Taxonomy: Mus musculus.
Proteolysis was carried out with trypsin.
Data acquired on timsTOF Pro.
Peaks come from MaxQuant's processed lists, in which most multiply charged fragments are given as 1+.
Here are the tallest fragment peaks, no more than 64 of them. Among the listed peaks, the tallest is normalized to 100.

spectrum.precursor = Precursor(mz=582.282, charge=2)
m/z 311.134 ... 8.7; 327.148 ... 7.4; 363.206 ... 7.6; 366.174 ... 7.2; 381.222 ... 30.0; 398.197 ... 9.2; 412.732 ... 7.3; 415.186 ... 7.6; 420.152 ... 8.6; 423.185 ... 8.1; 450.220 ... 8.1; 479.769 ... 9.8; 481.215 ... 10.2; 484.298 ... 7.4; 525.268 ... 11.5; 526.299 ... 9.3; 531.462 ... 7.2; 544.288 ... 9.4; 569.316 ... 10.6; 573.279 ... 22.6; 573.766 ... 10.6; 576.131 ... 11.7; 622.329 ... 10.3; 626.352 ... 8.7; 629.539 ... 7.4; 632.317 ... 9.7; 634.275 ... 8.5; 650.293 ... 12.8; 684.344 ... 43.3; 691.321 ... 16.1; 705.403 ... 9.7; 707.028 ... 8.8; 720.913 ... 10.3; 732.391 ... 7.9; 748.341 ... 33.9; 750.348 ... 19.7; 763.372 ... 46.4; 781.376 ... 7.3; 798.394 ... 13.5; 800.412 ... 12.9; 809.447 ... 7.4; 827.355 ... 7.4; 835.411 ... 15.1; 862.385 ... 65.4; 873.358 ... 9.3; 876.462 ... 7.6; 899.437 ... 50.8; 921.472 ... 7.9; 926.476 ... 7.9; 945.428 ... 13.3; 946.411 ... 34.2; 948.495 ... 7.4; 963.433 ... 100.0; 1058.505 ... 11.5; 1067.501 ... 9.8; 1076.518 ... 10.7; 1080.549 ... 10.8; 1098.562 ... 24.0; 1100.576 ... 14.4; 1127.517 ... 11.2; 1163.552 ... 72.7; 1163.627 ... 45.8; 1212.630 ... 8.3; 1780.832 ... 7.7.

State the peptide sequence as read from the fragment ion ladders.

The precursor, m/z 582.282 with charge state 2+, has neutral mass 1162.549 Da.

y ions in order from the C-terminus, measured from water plus a proton (19.018):
y ion 381.222: +362.204 = an unresolved gap
y ion 544.288: +163.066 = Y
y ion 691.321: +147.033 = M(+15.99)
y ion 748.341: +57.020 = G
y ion 862.385: +114.044 = N
y ion 963.433: +101.048 = T
y ion 1076.518: +113.085 = L/I
From the end of the y ladder to the whole peptide (MH+): 87.04 = S

Putting the steps together: SLTNGM(ox)Y[gap 362.204]. This is not a full sequence. L is written for L/I.

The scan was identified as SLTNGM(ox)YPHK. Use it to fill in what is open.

- PHK: calculated 362.207, observed 362.204
Total: 1162.544 Da calculated, 1162.549 Da from the precursor.

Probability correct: 0.99
Peak identities: 381.222 (y3) | 544.288 (y4) | 691.321 (y5) | 748.341 (y6) | 862.385 (y7) | 963.433 (y8) | 1076.518 (y9) | 684.344 (y6-CH4SO) | 423.185 (y7-NH3++) | 899.437 (y8-CH4SO) | 945.428 (y8-H2O) | 946.411 (y8-NH3) | 1058.505 (y9-H2O) | 573.766 (prec-NH3++) | 1163.552 (prec) | 420.152 (int(TNGM(ox)))